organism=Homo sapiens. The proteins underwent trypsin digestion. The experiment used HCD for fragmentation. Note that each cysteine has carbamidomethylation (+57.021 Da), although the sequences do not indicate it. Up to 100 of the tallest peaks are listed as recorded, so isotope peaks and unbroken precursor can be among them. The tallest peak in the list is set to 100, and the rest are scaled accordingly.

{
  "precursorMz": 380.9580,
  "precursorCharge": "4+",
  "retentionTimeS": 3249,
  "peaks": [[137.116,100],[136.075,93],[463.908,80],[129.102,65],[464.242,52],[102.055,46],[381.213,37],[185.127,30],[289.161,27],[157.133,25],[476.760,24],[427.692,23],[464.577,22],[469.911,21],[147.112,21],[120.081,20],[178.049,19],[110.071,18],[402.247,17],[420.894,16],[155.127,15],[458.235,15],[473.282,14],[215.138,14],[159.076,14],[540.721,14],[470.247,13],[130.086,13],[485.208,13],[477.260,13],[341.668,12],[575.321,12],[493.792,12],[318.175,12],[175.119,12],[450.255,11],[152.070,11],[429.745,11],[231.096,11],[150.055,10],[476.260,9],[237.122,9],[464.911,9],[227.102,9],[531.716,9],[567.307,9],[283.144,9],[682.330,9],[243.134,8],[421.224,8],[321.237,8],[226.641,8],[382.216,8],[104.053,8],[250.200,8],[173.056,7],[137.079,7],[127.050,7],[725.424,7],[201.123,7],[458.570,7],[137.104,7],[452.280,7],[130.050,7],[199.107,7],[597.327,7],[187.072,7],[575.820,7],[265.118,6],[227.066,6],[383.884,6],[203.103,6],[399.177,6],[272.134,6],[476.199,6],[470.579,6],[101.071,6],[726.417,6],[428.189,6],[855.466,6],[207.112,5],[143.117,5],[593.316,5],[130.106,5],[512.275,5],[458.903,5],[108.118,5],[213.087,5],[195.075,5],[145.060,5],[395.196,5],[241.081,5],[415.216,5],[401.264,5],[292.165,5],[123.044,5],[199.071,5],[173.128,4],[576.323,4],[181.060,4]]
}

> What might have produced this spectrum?
LEEYKKEQAINR
How sure: 0.99

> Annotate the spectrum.
Imm-Q (101.071), Imm-E (102.055), Imm-Y (136.075), Imm-Y M+1 (137.079), y1 (175.119), a2 (215.138), b2 (243.134), y2-17 (272.134), y2 (289.161), y9(3+) (383.884), y3 (402.247), y7-17(2+) (421.224), y7(2+) (429.745), y11(3+) (469.911), y11(3+) M+1 (470.247), y11(3+) M+2 (470.579), y4 (473.282), y8(2+) (493.792), y9(2+) (575.321), y9(2+) M+1 (575.820), y9(2+) M+2 (576.323)

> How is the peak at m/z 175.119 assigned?
That peak, m/z 175.119, is y1: the last residue (R), charge 1+.